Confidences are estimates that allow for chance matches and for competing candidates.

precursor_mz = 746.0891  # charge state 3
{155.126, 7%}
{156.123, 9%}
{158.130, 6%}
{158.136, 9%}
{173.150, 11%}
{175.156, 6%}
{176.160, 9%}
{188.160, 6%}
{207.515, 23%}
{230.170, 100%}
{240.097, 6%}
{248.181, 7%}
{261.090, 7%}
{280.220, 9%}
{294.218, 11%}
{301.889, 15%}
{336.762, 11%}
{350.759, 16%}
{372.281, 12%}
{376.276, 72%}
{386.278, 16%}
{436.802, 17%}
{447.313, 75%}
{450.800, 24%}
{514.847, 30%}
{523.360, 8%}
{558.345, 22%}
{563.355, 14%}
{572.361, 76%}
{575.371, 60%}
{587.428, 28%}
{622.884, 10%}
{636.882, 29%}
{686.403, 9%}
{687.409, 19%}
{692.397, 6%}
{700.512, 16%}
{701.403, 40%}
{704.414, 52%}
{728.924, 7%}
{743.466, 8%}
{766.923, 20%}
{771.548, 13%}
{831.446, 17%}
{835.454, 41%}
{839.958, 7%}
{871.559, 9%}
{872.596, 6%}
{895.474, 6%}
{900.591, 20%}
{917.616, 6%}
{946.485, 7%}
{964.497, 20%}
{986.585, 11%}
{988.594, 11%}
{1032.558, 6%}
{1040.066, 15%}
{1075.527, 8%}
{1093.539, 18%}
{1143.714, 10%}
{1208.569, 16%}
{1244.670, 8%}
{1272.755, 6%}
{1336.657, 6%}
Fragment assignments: 230.17 = cleaved tag; 261.09 = int EM; 376.28 = y1; 447.31 = y2; 514.85 = b5²⁺; 558.35 = y3-NH3; 563.36 = b6-H2O²⁺; 572.36 = b6²⁺; 575.37 = y3; 636.88 = b7²⁺; 686.40 = y4-H2O; 692.40 = b8-H2O²⁺; 701.40 = b8²⁺; 704.41 = y4; 766.92 = b9²⁺; 831.45 = b10²⁺; 835.45 = y5; 895.47 = b11²⁺; 946.49 = y6-H2O; 964.50 = y6; 1075.53 = y7-H2O; 1093.54 = y7; 1143.71 = b6; 1208.57 = y8; 1272.76 = b7
Sequences that fit: {"(tmt)-KLAEK(tmt)DEEMEQAK(tmt)": "80%", "K(tmt)LAEK(tmt)DEEMEQAK(tmt)": "15%"}
The doubt is over which residue is modified.

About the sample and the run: Source species: Mus musculus. Conditions of this sample: material: heart; mixed conditions: sexes and strains or genotypes in one TMT set; fraction: 3. Digestion protease: trypsin. Tandem mass spectra were obtained on Q Exactive HF by means of HCD fragmentation.